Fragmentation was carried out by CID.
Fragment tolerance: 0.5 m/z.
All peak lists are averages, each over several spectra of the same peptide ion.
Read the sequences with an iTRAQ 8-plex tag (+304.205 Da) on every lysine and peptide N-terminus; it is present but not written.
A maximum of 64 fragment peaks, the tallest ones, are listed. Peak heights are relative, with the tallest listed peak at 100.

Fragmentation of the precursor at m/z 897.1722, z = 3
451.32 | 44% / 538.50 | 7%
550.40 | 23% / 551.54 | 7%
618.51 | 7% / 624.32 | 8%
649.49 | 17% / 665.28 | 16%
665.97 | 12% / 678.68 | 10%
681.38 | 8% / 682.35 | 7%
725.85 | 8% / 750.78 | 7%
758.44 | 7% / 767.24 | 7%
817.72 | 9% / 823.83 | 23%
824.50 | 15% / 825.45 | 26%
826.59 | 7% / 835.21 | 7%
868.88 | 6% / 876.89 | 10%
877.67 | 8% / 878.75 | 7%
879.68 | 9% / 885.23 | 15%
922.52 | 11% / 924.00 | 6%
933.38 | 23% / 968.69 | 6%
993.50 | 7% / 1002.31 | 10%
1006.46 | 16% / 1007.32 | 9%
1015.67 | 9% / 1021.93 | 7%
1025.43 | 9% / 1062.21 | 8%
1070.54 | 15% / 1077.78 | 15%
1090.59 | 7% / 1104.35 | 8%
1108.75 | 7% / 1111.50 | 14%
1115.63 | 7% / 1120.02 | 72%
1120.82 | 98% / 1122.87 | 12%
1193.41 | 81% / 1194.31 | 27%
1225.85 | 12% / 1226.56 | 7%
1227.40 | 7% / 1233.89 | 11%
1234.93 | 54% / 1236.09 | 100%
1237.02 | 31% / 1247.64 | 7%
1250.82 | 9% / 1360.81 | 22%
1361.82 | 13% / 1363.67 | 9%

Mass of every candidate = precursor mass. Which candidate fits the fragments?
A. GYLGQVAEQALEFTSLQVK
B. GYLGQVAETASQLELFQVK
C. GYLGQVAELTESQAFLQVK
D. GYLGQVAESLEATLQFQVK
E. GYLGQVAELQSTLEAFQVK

(E)

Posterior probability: 99%
What each peak is: 451.32 -> y1 | 550.40 -> y2 | 551.54 -> y2 M+1 | 618.51 -> b9^2+ | 678.68 -> y3 | 825.45 -> y4 | 826.59 -> y4 M+1 | 879.68 -> y5-NH3 | 922.52 -> b6 | 933.38 -> b15^2+ | 993.50 -> b7 | 1006.46 -> b16^2+ | 1070.54 -> b17^2+ | 1111.50 -> b18-H2O^2+ | 1120.02 -> b18^2+ | 1122.87 -> b8 | 1236.09 -> b9 | 1237.02 -> b9 M+1 | 1363.67 -> b10